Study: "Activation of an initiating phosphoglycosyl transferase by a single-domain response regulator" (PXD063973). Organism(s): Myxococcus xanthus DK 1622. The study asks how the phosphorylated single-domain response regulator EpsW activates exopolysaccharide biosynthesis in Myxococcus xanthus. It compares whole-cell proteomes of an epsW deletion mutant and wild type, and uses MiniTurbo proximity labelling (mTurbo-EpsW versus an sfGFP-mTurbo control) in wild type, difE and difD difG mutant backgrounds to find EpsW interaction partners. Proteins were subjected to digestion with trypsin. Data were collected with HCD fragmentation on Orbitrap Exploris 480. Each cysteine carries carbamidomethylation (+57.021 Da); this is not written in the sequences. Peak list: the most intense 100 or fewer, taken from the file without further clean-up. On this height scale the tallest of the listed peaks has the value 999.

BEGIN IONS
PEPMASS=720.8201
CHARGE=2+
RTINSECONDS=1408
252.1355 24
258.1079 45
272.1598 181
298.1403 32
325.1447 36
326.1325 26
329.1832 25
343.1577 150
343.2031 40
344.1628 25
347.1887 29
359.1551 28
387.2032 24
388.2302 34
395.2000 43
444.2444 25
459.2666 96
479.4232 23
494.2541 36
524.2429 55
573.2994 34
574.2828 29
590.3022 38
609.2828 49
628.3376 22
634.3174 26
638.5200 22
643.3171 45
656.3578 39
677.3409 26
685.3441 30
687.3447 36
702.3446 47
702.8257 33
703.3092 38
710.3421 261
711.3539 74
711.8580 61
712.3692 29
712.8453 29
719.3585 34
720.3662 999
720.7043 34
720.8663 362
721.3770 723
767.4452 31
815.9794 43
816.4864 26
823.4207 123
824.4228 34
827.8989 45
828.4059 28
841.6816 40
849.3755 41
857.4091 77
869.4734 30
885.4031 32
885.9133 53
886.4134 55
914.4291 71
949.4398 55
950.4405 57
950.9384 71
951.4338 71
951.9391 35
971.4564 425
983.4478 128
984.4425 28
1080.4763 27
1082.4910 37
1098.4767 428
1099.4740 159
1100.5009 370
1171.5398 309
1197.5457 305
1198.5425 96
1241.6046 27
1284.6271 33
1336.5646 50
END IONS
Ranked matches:
1. NEVDCLTDFEAK: confident
PTMs: only the fixed ones; Monoisotopic mass: 1439.6239 Da; Error: +1.2 ppm; Share of listed intensity explained: 26%; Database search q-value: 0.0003; Taxon: Myxococcus xanthus; Precursor neutral mass: 1439.626 Da; Order taken from the database: N1-E2, E10-K12
Fragment assignments: [(325.1447, "b3-H2O"), (326.1325, "b3-NH3"), (329.1832, "y3-H2O"), (343.1577, "b3"), (344.1628, "b3 isotope"), (347.1887, "y3"), (494.2541, "y4"), (609.2828, "y5"), (710.3421, "y6"), (823.4207, "y7"), (824.4228, "y7 isotope"), (983.4478, "y8"), (984.4425, "y8 isotope"), (1080.4763, "y9-H2O"), (1098.4767, "y9"), (1099.4740, "y9 isotope"), (1197.5457, "y10"), (1198.5425, "y10 isotope")]